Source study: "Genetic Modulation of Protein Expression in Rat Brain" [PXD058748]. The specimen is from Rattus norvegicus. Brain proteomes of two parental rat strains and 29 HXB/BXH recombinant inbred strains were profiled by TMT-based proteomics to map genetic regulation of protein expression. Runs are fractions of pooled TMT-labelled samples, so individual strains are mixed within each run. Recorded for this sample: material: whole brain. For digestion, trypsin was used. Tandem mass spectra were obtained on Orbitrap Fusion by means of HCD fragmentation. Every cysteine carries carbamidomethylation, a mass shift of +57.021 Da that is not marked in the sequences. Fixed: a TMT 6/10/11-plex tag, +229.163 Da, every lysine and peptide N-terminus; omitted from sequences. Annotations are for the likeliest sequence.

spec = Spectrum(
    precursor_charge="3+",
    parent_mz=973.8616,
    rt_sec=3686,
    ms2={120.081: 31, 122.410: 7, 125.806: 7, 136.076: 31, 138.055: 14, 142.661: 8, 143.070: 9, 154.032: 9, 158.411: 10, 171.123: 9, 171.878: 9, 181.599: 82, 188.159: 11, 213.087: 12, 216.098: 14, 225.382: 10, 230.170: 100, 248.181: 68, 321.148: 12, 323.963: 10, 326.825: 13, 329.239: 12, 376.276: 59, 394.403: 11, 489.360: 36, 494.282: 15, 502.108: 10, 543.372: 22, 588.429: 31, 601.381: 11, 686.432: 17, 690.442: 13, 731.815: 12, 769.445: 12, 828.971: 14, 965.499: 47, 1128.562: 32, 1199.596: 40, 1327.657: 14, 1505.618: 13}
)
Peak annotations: 230.170: cleaved tag | 376.276: y1 | 965.499: b6 | 1199.596: b8 | 489.360: y2 | 1128.562: b7 | 136.076: Y immonium | 120.081: F immonium | 588.429: y3 | 543.372: b3 | 216.098: internal NT | 1327.657: b9 | 690.442: b4 | 329.239: b1
Candidates, best first: {"VLTFCDYAQNTFQVTTGGVVLK": 0.90}
Elemental formula: C127[13C]8H213N29[15N]2O38S; From protein: Complement C1q subcomponent subunit B (C1qb, P31721); Species: Rattus norvegicus; Residues whose order the peaks leave open: L2-T3, C5-D6, N10-V19